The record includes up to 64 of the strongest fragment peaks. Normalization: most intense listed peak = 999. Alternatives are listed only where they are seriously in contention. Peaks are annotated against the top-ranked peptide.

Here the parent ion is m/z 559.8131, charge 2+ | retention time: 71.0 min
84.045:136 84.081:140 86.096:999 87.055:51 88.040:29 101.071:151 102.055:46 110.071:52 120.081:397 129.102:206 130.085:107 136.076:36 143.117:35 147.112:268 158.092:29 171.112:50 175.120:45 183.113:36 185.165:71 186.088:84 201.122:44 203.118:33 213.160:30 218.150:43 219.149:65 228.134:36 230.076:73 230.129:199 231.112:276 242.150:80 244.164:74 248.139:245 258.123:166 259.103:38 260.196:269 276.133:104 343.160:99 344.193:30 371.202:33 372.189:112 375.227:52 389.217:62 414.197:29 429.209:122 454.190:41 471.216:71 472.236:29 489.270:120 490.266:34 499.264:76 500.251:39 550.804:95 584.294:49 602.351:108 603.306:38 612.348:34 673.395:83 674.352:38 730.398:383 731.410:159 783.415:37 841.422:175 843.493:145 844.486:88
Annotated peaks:
147.112  y1 +K
260.196  y2 +I
375.227  y3 +D
489.270  y4 +N
602.351  y5 +I
673.395  y6 +A
730.398  y7 +G
843.493  y8 +L
276.133  b2 +QF
389.217  b3 +L
129.102  y1-H2O
130.085  y1-NH3
472.236  y4-NH3
258.123  b2-H2O
259.103  b2-NH3
371.202  b3-H2O
372.189  b3-NH3
429.209  b4-NH3
499.264  b5-H2O
500.251  b5-NH3
612.348  b6-H2O
841.422  b8-H2O
101.071  a1
248.139  a2
550.804  parent-H2O^2
143.117  internal LG-CO
171.112  internal LG
228.134  internal IN
230.076  internal ND
242.150  internal LGA
343.160  internal IND
414.197  internal AIND
84.045  imm Q-NH3
84.081  imm K-NH3
86.096  imm L/I
87.055  imm N
88.040  imm D
120.081  imm F
Proposed sequence: QFLGAINDIK
Estimated confidence: firm, 99%
PTMs: none; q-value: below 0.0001; Protein: 5'-deoxynucleotidase YGK1 (YGK1, P53144); Observed mass: 1117.612 Da; Residues whose order the peaks leave open: Q1-F2

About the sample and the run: Material from Saccharomyces cerevisiae was analysed. Experimental condition: strain: S288c (ATCC 204508); material: tryptic digest of whole cells with spiked-in protein digests; spike-in mixture: sample 1. Proteins were subjected to digestion with trypsin. The measurements used Q Exactive as the mass spectrometer and HCD for fragmentation.